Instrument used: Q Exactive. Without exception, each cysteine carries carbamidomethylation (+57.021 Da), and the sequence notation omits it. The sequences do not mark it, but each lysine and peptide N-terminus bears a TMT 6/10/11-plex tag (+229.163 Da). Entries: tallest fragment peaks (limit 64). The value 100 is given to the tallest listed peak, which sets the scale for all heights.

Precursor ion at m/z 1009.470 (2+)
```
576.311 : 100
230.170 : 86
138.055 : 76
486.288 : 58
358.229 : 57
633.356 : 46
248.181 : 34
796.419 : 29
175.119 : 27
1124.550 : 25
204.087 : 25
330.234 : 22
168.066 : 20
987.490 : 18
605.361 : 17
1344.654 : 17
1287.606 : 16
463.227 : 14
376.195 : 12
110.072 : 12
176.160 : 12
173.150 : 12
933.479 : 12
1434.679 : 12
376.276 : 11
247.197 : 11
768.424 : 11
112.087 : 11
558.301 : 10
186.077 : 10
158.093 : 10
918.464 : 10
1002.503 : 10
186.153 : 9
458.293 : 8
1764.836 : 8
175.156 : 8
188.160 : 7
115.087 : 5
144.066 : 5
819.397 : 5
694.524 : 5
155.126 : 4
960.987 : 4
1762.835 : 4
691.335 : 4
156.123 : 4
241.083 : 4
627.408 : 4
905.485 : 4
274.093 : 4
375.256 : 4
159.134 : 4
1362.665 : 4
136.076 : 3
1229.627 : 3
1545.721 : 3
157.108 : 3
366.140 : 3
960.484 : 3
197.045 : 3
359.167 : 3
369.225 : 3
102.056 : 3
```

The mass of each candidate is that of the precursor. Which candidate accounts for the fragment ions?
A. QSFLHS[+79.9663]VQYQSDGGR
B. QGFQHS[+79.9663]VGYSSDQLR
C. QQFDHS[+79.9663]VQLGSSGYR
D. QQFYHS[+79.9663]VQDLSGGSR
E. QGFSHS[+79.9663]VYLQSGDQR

D, QQFYHS[+79.9663]VQDLSGGSR. A count of matched b and y ions gives 2 for A, 3 for B, 4 for C, 12 for D and 2 for E.

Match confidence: 0.99
Fragment matches:
110.072 → imm(H)
112.087 → imm(R-NH3)
136.076 → imm(Y)
157.108 → y1-H2O
158.093 → y1-NH3
175.119 → y1
230.170 → whole tag
330.234 → a1
358.229 → b1
359.167 → y4-NH3
376.195 → y4
458.293 → a2
463.227 → y5
486.288 → b2
558.301 → y6-H2O
576.311 → y6
605.361 → a3
633.356 → b3
691.335 → y7
768.424 → a4
796.419 → b4
819.397 → y8
905.485 → a5
918.464 → y9
933.479 → b5
960.484 → precursor-H3PO4²⁺
960.987 → precursor-H3PO4²⁺ 13C
987.490 → y10-H3PO4
1002.503 → b6-H3PO4
1124.550 → y11-H3PO4
1229.627 → b8-H3PO4
1287.606 → y12-H3PO4
1344.654 → b9-H3PO4
1434.679 → y13-H3PO4